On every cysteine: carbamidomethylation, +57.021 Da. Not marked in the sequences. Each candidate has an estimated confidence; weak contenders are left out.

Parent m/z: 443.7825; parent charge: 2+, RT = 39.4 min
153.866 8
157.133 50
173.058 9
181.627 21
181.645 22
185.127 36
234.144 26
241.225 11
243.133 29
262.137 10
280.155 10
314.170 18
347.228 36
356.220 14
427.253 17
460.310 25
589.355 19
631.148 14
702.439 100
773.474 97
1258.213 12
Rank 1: IALEILSK
ID confidence: secure
Mods: none; Monoisotopic mass: 885.5535 Da; Explained intensity: 77%; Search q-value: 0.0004; From protein: Protein HLJ1 (HLJ1, P48353); Protein positions: 10-17; Precursor neutral mass: 885.550 Da
Peak labels: [(157.133, "a2"), (185.127, "b2"), (234.144, "y2"), (243.133, "internal-LE"), (314.170, "internal-ALE"), (347.228, "y3"), (427.253, "b4"), (460.310, "y4"), (589.355, "y5"), (702.439, "y6"), (773.474, "y7")]

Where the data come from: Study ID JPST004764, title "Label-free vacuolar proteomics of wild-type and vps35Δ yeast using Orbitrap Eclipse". Taxonomy: Saccharomyces cerevisiae. The sample: strain: BY4741; material: isolated vacuoles; genotype: vps35 deletion; time: stationary phase. Proteins were cut into peptides with trypsin. MS/MS on Orbitrap Eclipse, fragmentation by HCD.